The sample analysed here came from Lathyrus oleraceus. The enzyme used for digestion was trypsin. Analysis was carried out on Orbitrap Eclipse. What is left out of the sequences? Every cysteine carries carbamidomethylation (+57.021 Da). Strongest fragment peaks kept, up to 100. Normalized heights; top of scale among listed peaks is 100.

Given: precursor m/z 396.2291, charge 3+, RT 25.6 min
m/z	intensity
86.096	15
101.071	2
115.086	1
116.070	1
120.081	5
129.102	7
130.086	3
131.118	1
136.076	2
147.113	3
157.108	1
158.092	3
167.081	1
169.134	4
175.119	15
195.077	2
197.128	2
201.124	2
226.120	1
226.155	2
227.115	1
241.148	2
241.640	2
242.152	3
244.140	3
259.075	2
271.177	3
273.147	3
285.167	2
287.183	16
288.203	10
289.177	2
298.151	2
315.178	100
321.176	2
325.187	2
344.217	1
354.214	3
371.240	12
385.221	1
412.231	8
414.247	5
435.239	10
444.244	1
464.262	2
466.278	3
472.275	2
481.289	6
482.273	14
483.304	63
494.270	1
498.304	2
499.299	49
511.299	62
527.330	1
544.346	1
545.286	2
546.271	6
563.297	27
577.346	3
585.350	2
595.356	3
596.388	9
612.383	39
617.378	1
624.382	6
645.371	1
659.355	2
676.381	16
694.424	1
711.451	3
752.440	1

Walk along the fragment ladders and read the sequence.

Charge 3+ and m/z 396.2291 put the neutral mass of the precursor at 1185.665 Da.

y ions, from the C-terminus, starting at water plus a proton (19.018):
y1 175.119: +156.101 = R
y2 288.203: +113.084 = L/I
y3 435.239: +147.036 = M(+15.99)
y4 563.297: +128.058 = Q
y5 676.381: +113.084 = L/I
What is left from the last y ion to MH+: 510.29 = unidentified residues

Series: b; read from: N-terminus; start: a proton (1.007):
b2 244.140: +243.133 = a gap that could be D + K, or R + S
b3 315.178: +71.038 = A
b4 412.231: +97.053 = P
b5 511.299: +99.068 = V
b6 624.382: +113.083 = L/I
b7 752.440: +128.058 = Q
The gap from the last b ion to the whole peptide (MH+, less water) is 416.22, which corresponds to unidentified residues

That gives <gap 243.133>APVLQM[Oxidation]LR; these steps do not settle the rest. Each L may be isoleucine.

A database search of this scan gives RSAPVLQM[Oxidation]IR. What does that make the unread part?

RS accounts for the 243.133 gap (calc. 243.133).
Whole peptide: calculated 1185.665 Da, measured 1185.665.

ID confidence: high, 99%
Peak identities: 175.119 (y1), 288.203 (y2), 435.239 (y3), 563.297 (y4), 676.381 (y5), 472.275 (y8(2+)), 244.140 (b2), 315.178 (b3), 158.092 (b3(2+)), 412.231 (b4), 511.299 (b5), 624.382 (b6), 752.440 (b7), 157.108 (y1-18), 271.177 (y2-17), 371.240 (y3-64), 499.299 (y4-64), 545.286 (y4-18), 546.271 (y4-17), 612.383 (y5-64), 659.355 (y5-17), 711.451 (y6-64), 227.115 (b2-17), 298.151 (b3-17), 494.270 (b5-17), 287.183 (a3), 483.304 (a5), 596.388 (a6), 169.134 (int(PV-28)), 197.128 (int(PV)), 242.152 (int(LQ)), 86.096 (L/I immonium), 101.071 (Q immonium)